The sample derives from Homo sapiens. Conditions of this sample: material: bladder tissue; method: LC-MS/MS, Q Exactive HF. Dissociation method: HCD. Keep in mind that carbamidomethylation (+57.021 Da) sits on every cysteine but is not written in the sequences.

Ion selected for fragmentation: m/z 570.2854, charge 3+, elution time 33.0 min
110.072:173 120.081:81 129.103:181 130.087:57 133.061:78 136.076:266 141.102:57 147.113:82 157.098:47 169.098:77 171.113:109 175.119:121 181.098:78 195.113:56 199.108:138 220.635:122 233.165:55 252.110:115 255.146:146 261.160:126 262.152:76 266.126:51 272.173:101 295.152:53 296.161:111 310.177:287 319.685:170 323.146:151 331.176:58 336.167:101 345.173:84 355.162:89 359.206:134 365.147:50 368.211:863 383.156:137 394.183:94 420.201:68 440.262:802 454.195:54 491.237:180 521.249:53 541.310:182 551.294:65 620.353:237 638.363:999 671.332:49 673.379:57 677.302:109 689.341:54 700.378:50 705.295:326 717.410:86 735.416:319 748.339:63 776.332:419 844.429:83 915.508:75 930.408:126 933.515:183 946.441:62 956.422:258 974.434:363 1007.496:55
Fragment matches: 175.12 is y(1) +R, 272.17 is y(2) +P, 440.26 is y(4) +PA, 220.64 is y(4)++, 541.31 is y(5) +T, 638.36 is y(6) +P, 319.69 is y(6)++, 735.42 is y(7) +P, 368.21 is y(7)++, 933.52 is y(9) +PT, 383.16 is b(4), 454.20 is b(5) +A, 705.30 is b(8) +GGH, 776.33 is b(9) +A, 974.43 is b(11) +PT, 255.15 is y(2)-NH3, 262.15 is y(5)-H2O++, 620.35 is y(6)-H2O, 717.41 is y(7)-H2O, 359.21 is y(7)-H2O++, 915.51 is y(9)-H2O, 365.15 is b(4)-H2O, 956.42 is b(11)-H2O, 355.16 is a(4), 677.30 is a(8), 748.34 is a(9), 946.44 is a(11), 141.10 is internal-PA-CO, 169.10 is internal-PA, 171.11 is internal-PT-CO, 181.10 is internal-PT-H2O, 195.11 is internal-PP, 199.11 is internal-PT, 252.11 is internal-GGH, 266.13 is internal-GHA, 296.16 is internal-PTP, 323.15 is internal-AGGH, 420.20 is internal-PAGGH, 491.24 is internal-PAGGHA, 110.07 is imm H
Top hit: (-17.03)-QSSPAGGHAPTPPTPAPR (99%)
Elemental formula: C74H113N23O24; Bond coverage: 10 of 17; From protein: Programmed cell death 6-interacting protein (PDCD6IP, Q8WUM4); Organism: Homo sapiens; Residues whose order the peaks leave open: Q1-P4, G6-H8, P10-T11, P15-A16